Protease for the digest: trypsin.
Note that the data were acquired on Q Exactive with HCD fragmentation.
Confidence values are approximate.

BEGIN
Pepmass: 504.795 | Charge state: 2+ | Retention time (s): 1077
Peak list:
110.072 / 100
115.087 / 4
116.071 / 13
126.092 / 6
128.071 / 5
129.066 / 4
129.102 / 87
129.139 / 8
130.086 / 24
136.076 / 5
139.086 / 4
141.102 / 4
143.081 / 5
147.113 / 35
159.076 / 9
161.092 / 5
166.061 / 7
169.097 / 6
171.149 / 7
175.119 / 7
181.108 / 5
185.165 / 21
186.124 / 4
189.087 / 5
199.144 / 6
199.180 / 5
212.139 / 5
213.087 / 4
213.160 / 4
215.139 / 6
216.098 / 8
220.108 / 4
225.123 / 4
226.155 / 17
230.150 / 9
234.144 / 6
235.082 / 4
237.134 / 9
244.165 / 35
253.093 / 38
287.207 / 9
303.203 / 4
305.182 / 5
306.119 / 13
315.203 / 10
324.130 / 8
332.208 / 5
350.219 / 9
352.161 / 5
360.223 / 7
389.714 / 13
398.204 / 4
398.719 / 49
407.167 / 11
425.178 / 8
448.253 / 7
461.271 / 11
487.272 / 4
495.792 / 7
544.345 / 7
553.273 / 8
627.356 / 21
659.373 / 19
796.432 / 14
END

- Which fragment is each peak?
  {"147.113": "y1 +K", "244.165": "y2 +P", "544.345": "y5 +ATK", "659.373": "y6 +D", "796.432": "y7 +H", "398.719": "y7(2+)", "448.253": "y8(2+) +V", "213.160": "b2 +IV", "350.219": "b3 +H", "129.102": "y1-18", "130.086": "y1-17", "226.155": "y2-18", "389.714": "y7-18(2+)", "332.208": "b3-18", "185.165": "a2", "495.792": "p-18(2+)", "212.139": "int(TK-18)", "230.150": "int(TK)", "237.134": "int(VH)", "253.093": "int(HD)", "324.130": "int(HDA)", "352.161": "int(VHD)", "425.178": "int(HDAT)", "110.072": "imm(H)"}

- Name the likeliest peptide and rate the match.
  IVHDATKPK, 0.99